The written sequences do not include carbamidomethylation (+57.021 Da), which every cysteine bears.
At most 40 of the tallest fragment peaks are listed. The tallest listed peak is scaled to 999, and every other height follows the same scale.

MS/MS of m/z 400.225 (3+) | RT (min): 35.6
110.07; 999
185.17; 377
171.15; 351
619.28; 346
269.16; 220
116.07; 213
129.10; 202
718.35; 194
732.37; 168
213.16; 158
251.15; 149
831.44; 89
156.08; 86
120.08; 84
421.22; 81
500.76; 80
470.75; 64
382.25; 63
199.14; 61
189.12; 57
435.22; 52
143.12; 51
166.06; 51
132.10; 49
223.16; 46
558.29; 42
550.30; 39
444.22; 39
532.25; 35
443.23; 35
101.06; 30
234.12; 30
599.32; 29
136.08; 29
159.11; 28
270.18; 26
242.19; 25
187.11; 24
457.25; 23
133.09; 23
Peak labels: {"y1 +L": 132.10, "y2 +H": 269.16, "y3 +I": 382.25, "y7^2": 457.25, "y8^2 +S": 500.76, "y9^2 +V": 550.30, "b2 +VV": 199.14, "y2-18": 251.15, "a2": 171.15, "internal-VS-28": 159.11, "internal-VS": 187.11, "internal-PRYD": 532.25, "immonium H": 110.07, "immonium Y": 136.08}
Ranking:
#1 VVSPRYDIHL (98%)
Mods: none | Calculated mass: 1197.6506 Da | Backbone bonds with an ion: 6 of 9 | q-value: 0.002 | Peptide ends: one end was not made by the enzyme | Residues whose order the peaks leave open: P4-D7

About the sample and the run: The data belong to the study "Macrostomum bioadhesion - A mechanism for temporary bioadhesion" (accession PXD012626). Material from Macrostomum lignano was analysed. Enzyme used for proteolysis: Lys-N. Tandem mass spectra were obtained on Q Exactive by means of HCD fragmentation.